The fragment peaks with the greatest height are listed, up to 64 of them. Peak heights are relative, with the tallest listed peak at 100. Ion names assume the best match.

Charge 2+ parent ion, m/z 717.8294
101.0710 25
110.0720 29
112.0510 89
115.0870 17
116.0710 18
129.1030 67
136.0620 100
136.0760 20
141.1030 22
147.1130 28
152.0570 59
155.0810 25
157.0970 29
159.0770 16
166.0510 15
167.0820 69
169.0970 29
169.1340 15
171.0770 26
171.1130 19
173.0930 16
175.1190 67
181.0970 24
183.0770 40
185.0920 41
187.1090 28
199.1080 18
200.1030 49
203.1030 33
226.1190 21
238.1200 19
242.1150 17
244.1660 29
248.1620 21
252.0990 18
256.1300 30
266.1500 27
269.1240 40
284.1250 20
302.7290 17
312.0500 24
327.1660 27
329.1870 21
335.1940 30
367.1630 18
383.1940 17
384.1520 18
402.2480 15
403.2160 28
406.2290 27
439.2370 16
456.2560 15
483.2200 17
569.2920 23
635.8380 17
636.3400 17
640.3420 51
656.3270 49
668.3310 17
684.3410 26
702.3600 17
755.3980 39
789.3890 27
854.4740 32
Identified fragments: 147.1130: y1 +K, 248.1620: y2 +T, 335.1940: y3 +S, 406.2290: y4 +A, 569.2920: y5 +Y, 656.3270: y6 +S, 755.3980: y7 +V, 854.4740: y8 +V, 200.1030: b2 +AQ, 129.1030: y1-H2O, 183.0770: b2-NH3, 269.1240: b3-H3PO4, 384.1520: b4-H3PO4, 483.2200: b5-H3PO4, 101.0710: immonium Q, 136.0760: immonium Y
Sequences that fit: {"AQS(ph)DVVVSYASTK": 0.99}
Mods: phosphorylation on S3; Chemical formula: C58H96N15O25P; Mass error: +0.2 ppm; Explained intensity: 28%; Backbone bonds with an ion: 9 of 12; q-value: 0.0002; Protein: DH domain-containing protein (NCU10282, A7UW66); Location: 574-586; Taxon: Neurospora crassa; Observed mass: 1433.644 Da

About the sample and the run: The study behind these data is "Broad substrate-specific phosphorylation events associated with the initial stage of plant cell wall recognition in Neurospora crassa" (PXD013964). The sample was prepared from Neurospora crassa. enzyme=trypsin. Measurements were performed with Q Exactive as the instrument.